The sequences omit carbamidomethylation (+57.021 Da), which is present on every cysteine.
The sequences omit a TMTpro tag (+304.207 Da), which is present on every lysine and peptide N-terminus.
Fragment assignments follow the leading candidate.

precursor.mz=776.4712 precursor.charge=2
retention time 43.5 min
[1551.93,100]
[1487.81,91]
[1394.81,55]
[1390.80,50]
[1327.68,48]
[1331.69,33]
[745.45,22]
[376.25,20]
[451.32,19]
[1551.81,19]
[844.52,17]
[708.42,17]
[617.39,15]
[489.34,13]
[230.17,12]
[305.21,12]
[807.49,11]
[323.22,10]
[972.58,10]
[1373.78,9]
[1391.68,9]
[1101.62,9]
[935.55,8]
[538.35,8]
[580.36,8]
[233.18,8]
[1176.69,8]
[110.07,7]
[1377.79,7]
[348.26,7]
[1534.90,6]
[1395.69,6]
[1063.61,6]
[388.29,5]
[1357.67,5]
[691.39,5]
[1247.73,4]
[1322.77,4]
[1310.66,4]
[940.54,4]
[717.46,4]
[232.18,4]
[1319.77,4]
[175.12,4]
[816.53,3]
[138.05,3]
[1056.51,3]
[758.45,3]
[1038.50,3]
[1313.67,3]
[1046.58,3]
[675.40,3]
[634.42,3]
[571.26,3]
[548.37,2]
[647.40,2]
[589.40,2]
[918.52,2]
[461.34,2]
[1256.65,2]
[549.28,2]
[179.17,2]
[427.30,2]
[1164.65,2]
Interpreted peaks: [(305.21, "cleaved tag"), (348.26, "a1+"), (376.25, "b1+"), (451.32, "y1+"), (461.34, "a2+"), (489.34, "b2+"), (580.36, "y2+"), (589.40, "a3+"), (617.39, "b3+"), (691.39, "y3-NH3+"), (708.42, "y3+"), (717.46, "a4+"), (745.45, "b4+"), (807.49, "y4+"), (816.53, "a5+"), (844.52, "b5+"), (918.52, "y5-NH3+"), (935.55, "y5+"), (972.58, "b6+"), (1046.58, "y6-NH3+"), (1063.61, "y6+"), (1101.62, "b7+"), (1176.69, "y7+"), (1551.93, "precursor+")]
Assignment: ALQQVQEK, probability 99%
Modifications: only the fixed ones | Molecular formula: C56[13C]14H120N14[15N]4O20 | Theoretical neutral mass: 1550.9277 Da | Intensity explained: 42% | Source protein: Nuclear mitotic apparatus protein 1 (Numa1, F1LW91) | Position in protein: 873-880 | Observed mass: 1550.928 Da

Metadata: Source species: Rattus norvegicus. The sample: material: hippocampus; time: aged (70 weeks old at start); tmt mix: ethanol gavage and water gavage rats; fraction: 17. The proteins had been digested by trypsin. Data were collected on Q Exactive HF.